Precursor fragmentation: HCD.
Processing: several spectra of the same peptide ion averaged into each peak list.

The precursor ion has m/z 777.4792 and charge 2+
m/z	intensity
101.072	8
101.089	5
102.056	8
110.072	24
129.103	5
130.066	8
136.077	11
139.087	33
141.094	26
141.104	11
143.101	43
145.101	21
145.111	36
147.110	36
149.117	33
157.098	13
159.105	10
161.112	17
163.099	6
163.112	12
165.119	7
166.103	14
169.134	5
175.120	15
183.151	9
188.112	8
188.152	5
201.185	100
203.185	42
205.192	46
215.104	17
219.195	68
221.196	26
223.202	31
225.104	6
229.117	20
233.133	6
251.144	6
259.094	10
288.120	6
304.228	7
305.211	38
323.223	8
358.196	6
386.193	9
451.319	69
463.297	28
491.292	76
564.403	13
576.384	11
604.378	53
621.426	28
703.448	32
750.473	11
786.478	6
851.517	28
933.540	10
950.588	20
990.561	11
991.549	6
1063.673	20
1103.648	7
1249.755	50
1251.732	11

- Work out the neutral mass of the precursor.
  A neutral mass of 1552.944 Da follows from (m/z − 1.00728) × 2.

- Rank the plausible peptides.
  * (itraq8)-WLVTEGLK(itraq8) - 99%

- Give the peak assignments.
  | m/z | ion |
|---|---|
| 451.319 | y1 +K(itraq8) |
| 564.403 | y2 +L |
| 621.426 | y3 +G |
| 750.473 | y4 +E |
| 851.517 | y5 +T |
| 950.588 | y6 +V |
| 1063.673 | y7 +L |
| 491.292 | b1 +(itraq8)-W |
| 604.378 | b2 +L |
| 703.448 | b3 +V |
| 933.540 | b5 +TE |
| 990.561 | b6 +G |
| 1103.648 | b7 +L |
| 786.478 | b4-H2O |
| 463.297 | a1 |
| 576.384 | a2 |
| 288.120 | internal TEG |
| 102.056 | imm(E) |
| 305.211 | cleaved tag |
| 991.549 | b6 13C |

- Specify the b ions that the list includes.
  b1, b2, b3, b5, b6 and b7.

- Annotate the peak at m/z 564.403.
  m/z 564.403 represents y2, namely the last 2 residues (LK), charge 1+.